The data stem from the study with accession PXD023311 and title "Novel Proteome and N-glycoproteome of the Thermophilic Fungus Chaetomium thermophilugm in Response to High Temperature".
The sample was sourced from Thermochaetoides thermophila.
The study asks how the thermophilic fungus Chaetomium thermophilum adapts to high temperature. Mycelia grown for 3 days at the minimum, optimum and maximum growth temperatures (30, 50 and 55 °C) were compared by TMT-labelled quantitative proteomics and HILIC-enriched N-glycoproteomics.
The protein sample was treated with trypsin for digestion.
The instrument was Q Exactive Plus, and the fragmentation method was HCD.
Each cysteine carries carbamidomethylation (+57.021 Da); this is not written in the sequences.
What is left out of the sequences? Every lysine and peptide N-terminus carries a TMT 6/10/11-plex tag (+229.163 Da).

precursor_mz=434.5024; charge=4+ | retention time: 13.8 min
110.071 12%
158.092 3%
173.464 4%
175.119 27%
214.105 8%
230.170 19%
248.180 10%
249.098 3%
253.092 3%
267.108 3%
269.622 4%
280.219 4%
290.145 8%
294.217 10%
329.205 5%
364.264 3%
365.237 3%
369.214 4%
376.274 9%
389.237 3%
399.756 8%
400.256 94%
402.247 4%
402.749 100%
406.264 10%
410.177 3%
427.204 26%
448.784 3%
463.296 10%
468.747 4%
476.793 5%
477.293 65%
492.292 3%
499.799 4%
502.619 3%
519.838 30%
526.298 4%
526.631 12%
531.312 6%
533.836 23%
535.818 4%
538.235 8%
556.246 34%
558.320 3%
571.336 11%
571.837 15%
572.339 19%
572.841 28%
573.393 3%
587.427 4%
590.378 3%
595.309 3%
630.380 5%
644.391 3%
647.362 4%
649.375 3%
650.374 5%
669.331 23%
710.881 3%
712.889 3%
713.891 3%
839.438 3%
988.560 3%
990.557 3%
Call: KPDPGLLEHDR (prob. 0.99)
Mods: only the fixed ones
Molecular formula: C71[13C]8H129N19[15N]2O22
Calculated mass: 1733.9830 Da
Protein's organism: Chaetomium thermophilum
Residues the ladder does not order: P2-D3
Fragment ions:
mz,ion
110.071,H immonium
158.092,y1-17
175.119,y1
214.105,y3^2
230.170,tag ion
249.098,EH-18 internal
253.092,HD internal
267.108,EH internal
269.622,y4-18^2
290.145,y2
294.217,b1^2
400.256,b3^2
410.177,y3-17
427.204,y3
448.784,b4^2
468.747,y8^2
477.293,b5^2
533.836,b6^2
538.235,y4-18
556.246,y4
587.427,b1
590.378,b7^2
669.331,y5
839.438,y7